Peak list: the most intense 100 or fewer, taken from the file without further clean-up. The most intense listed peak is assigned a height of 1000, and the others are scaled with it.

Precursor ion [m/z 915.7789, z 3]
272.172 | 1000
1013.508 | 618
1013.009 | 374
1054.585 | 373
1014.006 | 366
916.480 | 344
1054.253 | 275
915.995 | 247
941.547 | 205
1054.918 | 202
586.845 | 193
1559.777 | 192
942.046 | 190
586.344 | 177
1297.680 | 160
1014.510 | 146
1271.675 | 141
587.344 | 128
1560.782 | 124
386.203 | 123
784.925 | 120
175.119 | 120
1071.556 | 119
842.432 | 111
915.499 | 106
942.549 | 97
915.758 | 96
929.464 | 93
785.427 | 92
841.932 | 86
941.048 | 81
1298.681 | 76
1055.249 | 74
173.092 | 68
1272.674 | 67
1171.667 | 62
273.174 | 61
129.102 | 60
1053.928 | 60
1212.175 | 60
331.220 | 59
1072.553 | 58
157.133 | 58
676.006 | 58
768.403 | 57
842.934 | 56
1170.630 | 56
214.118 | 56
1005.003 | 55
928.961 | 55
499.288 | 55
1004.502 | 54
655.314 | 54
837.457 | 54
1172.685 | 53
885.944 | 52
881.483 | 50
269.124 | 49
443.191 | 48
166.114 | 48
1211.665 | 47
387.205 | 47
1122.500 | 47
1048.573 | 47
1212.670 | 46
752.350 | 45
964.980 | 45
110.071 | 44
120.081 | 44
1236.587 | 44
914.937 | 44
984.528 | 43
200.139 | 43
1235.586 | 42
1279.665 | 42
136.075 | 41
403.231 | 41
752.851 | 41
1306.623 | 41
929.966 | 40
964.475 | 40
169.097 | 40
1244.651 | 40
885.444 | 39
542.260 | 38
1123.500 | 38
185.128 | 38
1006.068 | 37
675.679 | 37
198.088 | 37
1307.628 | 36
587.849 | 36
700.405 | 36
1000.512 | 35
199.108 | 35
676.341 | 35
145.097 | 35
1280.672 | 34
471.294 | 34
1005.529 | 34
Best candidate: ALNVYIQDPPYAVNQDYDAVSFSR (confidence 90%)
Elemental formula: C124H181N31O40 | Error: +2.4 ppm | Intensity explained: 3% | Bond coverage: 2 of 23 | Source protein: Peptidase M43 pregnancy-associated plasma-A domain-containing protein (Amuc_1119, B2UR60) | Protein positions: 302-325 | Neutral mass: 2744.315 Da | Stretches of unproven order: A1-L2, N3-S23
Annotated peaks: immonium F at 120.08, immonium Y at 136.08, a2+ at 157.13, y1+ at 175.12, b2+ at 185.13
Probably co-isolated: ALGYMEKPCEIAQSIPASSPEDFNAKLLHDLDR, 4+, precursor 915.45. Ions: y3+ at 403.23, y5+ at 655.31, y6+ at 768.40, y7+ at 881.48, b10+ at 1122.50, b11+ at 1235.59, b12+ at 1306.62

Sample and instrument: The sample under study is from Akkermansia muciniphila ATCC BAA-835. Recorded for this sample: strain: MucT (ATCC BAA-835); material: cells; medium: basal medium; treatment: vehicle control; time: 12 h. The proteins underwent trypsin digestion. For these measurements the instrument was Orbitrap Exploris 480 and fragmentation was done by HCD.